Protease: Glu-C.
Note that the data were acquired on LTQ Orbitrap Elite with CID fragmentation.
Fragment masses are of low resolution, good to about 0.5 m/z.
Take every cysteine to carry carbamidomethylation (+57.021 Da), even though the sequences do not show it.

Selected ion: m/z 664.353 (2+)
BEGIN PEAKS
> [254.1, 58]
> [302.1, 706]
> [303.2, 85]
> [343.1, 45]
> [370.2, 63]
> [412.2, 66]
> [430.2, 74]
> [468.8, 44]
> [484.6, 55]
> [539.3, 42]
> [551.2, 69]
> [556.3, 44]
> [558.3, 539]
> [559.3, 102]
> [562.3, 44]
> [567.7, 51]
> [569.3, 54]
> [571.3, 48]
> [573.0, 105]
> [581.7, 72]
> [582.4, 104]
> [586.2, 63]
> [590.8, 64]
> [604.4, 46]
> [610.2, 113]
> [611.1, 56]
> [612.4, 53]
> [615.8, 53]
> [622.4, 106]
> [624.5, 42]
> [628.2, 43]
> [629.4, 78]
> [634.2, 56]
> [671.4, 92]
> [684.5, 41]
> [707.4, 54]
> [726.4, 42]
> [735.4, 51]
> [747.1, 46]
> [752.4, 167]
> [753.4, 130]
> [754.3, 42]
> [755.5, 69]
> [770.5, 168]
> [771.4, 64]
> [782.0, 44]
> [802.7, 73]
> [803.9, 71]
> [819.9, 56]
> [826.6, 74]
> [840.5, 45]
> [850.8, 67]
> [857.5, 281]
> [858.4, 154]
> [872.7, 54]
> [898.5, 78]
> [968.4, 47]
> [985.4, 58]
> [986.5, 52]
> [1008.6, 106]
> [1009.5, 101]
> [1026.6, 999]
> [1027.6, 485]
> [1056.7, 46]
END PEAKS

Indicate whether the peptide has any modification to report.
No, there is none to report.

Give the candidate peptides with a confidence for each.
#1 GTLAQWLKQPGE (99%)

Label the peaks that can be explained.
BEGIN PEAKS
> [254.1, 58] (b3-H2O)
> [302.1, 706] (y3)
> [303.2, 85] (unknown)
> [343.1, 45] (b4)
> [370.2, 63] (unknown)
> [412.2, 66] (y4-H2O)
> [430.2, 74] (y4)
> [468.8, 44] (unknown)
> [484.6, 55] (unknown)
> [539.3, 42] (unknown)
> [551.2, 69] (unknown)
> [556.3, 44] (unknown)
> [558.3, 539] (y5)
> [559.3, 102] (y5 M+1)
> [562.3, 44] (unknown)
> [567.7, 51] (unknown)
> [569.3, 54] (unknown)
> [571.3, 48] (unknown)
> [573.0, 105] (unknown)
> [581.7, 72] (unknown)
> [582.4, 104] (unknown)
> [586.2, 63] (unknown)
> [590.8, 64] (unknown)
> [604.4, 46] (unknown)
> [610.2, 113] (unknown)
> [611.1, 56] (unknown)
> [612.4, 53] (unknown)
> [615.8, 53] (unknown)
> [622.4, 106] (unknown)
> [624.5, 42] (unknown)
> [628.2, 43] (unknown)
> [629.4, 78] (unknown)
> [634.2, 56] (unknown)
> [671.4, 92] (y6)
> [684.5, 41] (unknown)
> [707.4, 54] (unknown)
> [726.4, 42] (unknown)
> [735.4, 51] (unknown)
> [747.1, 46] (unknown)
> [752.4, 167] (b7-H2O)
> [753.4, 130] (unknown)
> [754.3, 42] (unknown)
> [755.5, 69] (unknown)
> [770.5, 168] (b7)
> [771.4, 64] (b7 M+1)
> [782.0, 44] (unknown)
> [802.7, 73] (unknown)
> [803.9, 71] (unknown)
> [819.9, 56] (unknown)
> [826.6, 74] (unknown)
> [840.5, 45] (y7-NH3)
> [850.8, 67] (unknown)
> [857.5, 281] (y7)
> [858.4, 154] (y7 M+1)
> [872.7, 54] (unknown)
> [898.5, 78] (b8)
> [968.4, 47] (unknown)
> [985.4, 58] (unknown)
> [986.5, 52] (unknown)
> [1008.6, 106] (b9-H2O)
> [1009.5, 101] (unknown)
> [1026.6, 999] (b9)
> [1027.6, 485] (b9 M+1)
> [1056.7, 46] (unknown)
END PEAKS